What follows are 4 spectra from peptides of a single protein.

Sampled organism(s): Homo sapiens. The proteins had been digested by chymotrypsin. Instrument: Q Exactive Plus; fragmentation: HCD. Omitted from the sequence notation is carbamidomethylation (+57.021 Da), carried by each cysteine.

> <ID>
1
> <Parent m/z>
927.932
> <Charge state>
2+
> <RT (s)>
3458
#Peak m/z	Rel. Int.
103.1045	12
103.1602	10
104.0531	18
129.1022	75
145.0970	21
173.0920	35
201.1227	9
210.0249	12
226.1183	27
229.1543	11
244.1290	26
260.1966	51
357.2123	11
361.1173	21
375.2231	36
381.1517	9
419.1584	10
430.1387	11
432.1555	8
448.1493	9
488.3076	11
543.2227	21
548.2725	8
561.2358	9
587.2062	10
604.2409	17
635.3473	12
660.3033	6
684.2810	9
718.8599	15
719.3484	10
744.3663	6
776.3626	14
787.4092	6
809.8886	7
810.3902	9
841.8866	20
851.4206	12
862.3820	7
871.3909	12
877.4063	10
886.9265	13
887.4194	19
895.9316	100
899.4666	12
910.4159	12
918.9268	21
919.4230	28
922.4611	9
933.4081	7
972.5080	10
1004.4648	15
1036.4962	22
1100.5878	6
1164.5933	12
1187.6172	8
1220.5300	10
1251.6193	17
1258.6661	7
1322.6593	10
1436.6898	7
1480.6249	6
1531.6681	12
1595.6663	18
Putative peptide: TAMDNASKNASEM(ox)IDKL - 99%
What each peak is: 104.0531: immonium M, 145.0970: a2, 173.0920: b2, 244.1290: int(DK), 260.1966: y2, 357.2123: y3-H2O, 361.1173: int(MDN), 375.2231: y3, 419.1584: b4, 432.1555: int(AMDN), 488.3076: y4, 587.2062: b6-NH3, 604.2409: b6, 635.3473: y5, 684.2810: b13 2+, 718.8599: y13 2+, 744.3663: y14-CH4SO 2+, 776.3626: y14 2+, 809.8886: y15-CH4SO 2+, 810.3902: y15-CH4SO 2+ iso1, 841.8866: y15 2+, 851.4206: y7, 862.3820: b16 2+, 877.4063: y16 2+, 895.9316: parent-CH4SO 2+, 918.9268: parent-H2O 2+, 919.4230: parent-NH3 2+, 922.4611: y8, 933.4081: b9, 1036.4962: y9, 1100.5878: y10-CH4SO, 1164.5933: y10, 1187.6172: y11-CH4SO, 1220.5300: b12, 1251.6193: y11, 1258.6661: y12-CH4SO, 1322.6593: y12, 1436.6898: y13, 1480.6249: b14, 1531.6681: b15-CH4SO, 1595.6663: b15

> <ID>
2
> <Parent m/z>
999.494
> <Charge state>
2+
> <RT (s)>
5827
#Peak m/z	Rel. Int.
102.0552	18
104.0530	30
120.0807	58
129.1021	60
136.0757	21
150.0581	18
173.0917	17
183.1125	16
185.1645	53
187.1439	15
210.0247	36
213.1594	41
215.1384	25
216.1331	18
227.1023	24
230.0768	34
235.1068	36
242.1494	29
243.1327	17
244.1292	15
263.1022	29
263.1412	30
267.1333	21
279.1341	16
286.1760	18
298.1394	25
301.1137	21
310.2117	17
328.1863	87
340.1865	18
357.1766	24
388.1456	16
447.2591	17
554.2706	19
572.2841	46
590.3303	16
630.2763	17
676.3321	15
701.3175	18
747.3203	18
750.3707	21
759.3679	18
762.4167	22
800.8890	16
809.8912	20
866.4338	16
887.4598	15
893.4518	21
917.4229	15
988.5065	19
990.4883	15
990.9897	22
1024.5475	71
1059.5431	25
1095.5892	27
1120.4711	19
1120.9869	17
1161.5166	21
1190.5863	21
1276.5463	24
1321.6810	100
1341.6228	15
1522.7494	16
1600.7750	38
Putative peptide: DNASKNASEMIDKLTLTF - 99%
What each peak is: 102.0552: immonium E, 104.0530: immonium M, 120.0807: immonium F, 230.0768: b2, 267.1333: y2, 301.1137: b3, 388.1456: b4, 630.2763: b6, 701.3175: b7, 759.3679: b14 2+, 800.8890: b15-H2O 2+, 809.8912: b15 2+, 866.4338: b16 2+, 990.4883: parent-H2O 2+, 990.9897: parent-NH3 2+, 1161.5166: b11, 1276.5463: b12, 1600.7750: b15-H2O

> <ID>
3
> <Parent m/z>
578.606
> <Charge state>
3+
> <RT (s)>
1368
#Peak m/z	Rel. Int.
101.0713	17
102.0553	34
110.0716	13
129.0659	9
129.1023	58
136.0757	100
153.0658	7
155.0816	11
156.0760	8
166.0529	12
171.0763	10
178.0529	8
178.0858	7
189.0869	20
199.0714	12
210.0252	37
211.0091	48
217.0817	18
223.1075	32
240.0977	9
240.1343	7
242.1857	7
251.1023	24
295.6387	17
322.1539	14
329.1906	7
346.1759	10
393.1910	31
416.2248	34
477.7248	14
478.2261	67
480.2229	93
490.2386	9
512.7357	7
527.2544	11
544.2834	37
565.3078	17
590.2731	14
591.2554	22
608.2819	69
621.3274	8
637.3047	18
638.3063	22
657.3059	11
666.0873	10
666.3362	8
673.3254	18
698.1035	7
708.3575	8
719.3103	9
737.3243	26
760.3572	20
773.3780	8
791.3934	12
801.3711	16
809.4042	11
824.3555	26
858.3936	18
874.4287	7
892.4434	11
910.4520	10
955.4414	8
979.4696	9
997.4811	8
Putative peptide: YSLKESTTSEQSARM(ox) - 99%
What each peak is: 101.0713: immonium Q, 102.0553: immonium E, 136.0757: immonium Y, 153.0658: y2-NH3 2+, 166.0529: y1, 171.0763: int(ST-H2O), 189.0869: int(ST), 199.0714: int(ES-H2O), 217.0817: int(ES), 223.1075: a2, 242.1857: int(LK), 251.1023: b2, 295.6387: y5-H2O 2+, 322.1539: y2, 329.1906: y3-CH4SO, 346.1759: b3-H2O, 393.1910: y3, 416.2248: y4-CH4SO, 480.2229: y4, 490.2386: b9-H2O 2+, 544.2834: y5-CH4SO, 590.2731: y5-H2O, 591.2554: y5-NH3, 608.2819: y5, 621.3274: b5, 673.3254: y6-CH4SO, 708.3575: b6, 719.3103: y6-H2O, 737.3243: y6, 760.3572: y7-CH4SO, 791.3934: b7-H2O, 809.4042: b7, 824.3555: y7, 892.4434: b8-H2O, 910.4520: b8, 979.4696: b9-H2O, 997.4811: b9

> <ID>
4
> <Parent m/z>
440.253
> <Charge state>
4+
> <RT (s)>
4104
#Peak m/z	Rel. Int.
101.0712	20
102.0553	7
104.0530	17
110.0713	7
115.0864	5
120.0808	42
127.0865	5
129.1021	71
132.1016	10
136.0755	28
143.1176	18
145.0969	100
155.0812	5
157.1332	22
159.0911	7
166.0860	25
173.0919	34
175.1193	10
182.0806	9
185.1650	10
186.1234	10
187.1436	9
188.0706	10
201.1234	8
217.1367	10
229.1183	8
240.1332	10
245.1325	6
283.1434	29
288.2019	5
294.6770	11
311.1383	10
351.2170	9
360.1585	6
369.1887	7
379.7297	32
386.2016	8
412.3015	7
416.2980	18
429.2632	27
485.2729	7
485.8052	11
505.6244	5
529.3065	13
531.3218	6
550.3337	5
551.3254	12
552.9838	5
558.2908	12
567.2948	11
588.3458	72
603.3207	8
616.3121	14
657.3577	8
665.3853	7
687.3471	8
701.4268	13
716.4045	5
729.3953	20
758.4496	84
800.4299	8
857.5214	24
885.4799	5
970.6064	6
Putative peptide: TAAGKEVMLVGIGDKIR - 99%
What each peak is: 102.0553: immonium E, 104.0530: immonium M, 145.0969: a2, 155.0812: b2-H2O, 173.0919: b2, 175.1193: y1, 186.1234: int(GK), 201.1234: int(EV-CO), 217.1367: int(ML-CO), 229.1183: int(EV), 245.1325: int(ML), 283.1434: b4-H2O, 288.2019: y2, 294.6770: y5 2+, 351.2170: y6 2+, 360.1585: int(EVM), 379.7297: y7 2+, 386.2016: int(AGKE), 416.2980: y3, 429.2632: y8 2+, 485.8052: y9 2+, 505.6244: y14 3+, 529.3065: y15 3+, 531.3218: y4, 551.3254: y10 2+, 552.9838: y16 3+, 558.2908: b6, 588.3458: y5, 657.3577: b7, 665.3853: y12 2+, 701.4268: y6, 758.4496: y7, 857.5214: y8, 970.6064: y9

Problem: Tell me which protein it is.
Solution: ATP synthase F(1) complex subunit gamma, mitochondrial (ATP5F1C, P36542).

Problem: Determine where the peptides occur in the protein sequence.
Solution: TAAGKEVMLVGIGDKIR (122-138), YSLKESTTSEQSARM (240-254), TAMDNASKNASEMIDKL (255-271), DNASKNASEMIDKLTLTF (258-275).

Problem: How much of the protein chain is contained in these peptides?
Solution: covered=53; length=298 residues; coverage=18%